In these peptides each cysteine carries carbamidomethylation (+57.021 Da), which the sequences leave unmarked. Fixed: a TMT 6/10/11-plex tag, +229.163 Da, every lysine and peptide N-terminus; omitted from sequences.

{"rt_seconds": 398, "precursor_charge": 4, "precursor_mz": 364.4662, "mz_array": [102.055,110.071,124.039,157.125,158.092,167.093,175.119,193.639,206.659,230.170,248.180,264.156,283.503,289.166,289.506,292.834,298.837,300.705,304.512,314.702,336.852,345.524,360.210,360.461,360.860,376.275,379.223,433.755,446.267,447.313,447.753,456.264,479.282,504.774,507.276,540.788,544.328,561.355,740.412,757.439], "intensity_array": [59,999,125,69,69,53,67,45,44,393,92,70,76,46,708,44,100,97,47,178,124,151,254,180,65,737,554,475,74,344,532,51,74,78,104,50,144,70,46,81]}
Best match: RIEEHNAK - very strong
Modifications: only the fixed ones
Calculated monoisotopic mass: 1453.8407 Da
Matched intensity: 65%
Neutral mass: 1453.836 Da
Stretches of unproven order: I2-E3
Assignments: 376.28: y1 | 447.31: y2 | 561.36: y3 | 193.64: b1^2 | 314.70: b3^2 | 757.44: b4 | 379.22: b4^2 | 447.75: b5^2 | 298.84: b5^3 | 504.77: b6^2 | 336.85: b6^3 | 544.33: y3-NH3 | 740.41: b4-NH3 | 360.21: precursor-NH3^4 | 102.06: Imm-E | 110.07: Imm-H | 230.17: cleaved tag | 360.46: precursor-NH3^4 M+1

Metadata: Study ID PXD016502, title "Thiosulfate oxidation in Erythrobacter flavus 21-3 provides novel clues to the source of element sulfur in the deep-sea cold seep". Source organism: Qipengyuania flava. Recorded for this sample: strain: 21-3; genome: CP032228; material: cells; genotype: wild type; medium: 2216E marine broth in artificial seawater. The protease here was trypsin. Acquisition details: instrument Q Exactive Plus, fragmentation HCD.